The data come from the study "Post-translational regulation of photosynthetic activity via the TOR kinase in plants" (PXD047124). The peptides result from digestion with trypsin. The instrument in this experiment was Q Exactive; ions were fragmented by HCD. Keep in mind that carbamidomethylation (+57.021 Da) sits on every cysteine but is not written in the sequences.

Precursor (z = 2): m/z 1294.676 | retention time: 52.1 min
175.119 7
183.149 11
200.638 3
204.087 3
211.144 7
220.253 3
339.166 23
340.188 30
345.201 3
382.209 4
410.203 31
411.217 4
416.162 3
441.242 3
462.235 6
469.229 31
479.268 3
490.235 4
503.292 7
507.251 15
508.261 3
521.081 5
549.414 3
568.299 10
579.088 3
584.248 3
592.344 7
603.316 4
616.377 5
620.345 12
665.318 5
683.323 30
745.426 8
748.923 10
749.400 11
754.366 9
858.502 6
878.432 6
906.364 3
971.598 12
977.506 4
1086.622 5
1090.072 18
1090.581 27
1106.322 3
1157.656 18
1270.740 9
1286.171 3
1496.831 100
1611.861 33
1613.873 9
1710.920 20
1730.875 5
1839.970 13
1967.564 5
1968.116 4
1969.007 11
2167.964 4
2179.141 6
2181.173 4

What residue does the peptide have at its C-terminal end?
It is arginine (R).

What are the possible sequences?
  (-17.03)-QLNAPLEEVDPEIADIIELEKAR (prob. 99%)

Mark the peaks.
y1+ (175.119) | y4+ (503.292) | y5+ (616.377) | y6+ (745.426) | y7+ (858.502) | y8+ (971.598) | y9+ (1086.622) | y10+ (1157.656) | y11+ (1270.740) | y13+ (1496.831) | y13++ (748.923) | y14+ (1611.861) | y15+ (1710.920) | y16+ (1839.970) | y17+ (1969.007) | y19+ (2179.141) | y19++ (1090.072) | b3+ (339.166) | b4+ (410.203) | b5+ (507.251) | b6+ (620.345) | b8+ (878.432) | b9+ (977.506) | b16+ (1730.875) | b5-NH3+ (490.235) | b6-NH3+ (603.316) | a4+ (382.209) | a6+ (592.344) | precursor-NH3++ (1286.171) | internal PL-CO (183.149) | internal PL (211.144) | internal PLE (340.188) | internal PLEE (469.229) | internal PLEEV (568.299) | internal PLEEVD (683.323) | y19++ iso1 (1090.581)

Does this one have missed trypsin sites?
Uncut after K21; total 1.

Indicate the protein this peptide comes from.
Serine hydroxymethyltransferase (LOC104246713, A0A1U7YG19, Nicotiana sylvestris), residues 51 to 73 (shared; other genes: 2).

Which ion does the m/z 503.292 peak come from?
The m/z 503.292 peak is y4+, meaning the last 4 residues (EKAR), charge 1+.

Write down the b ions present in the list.
b3, b4, b5, b6, b8, b9 and b16.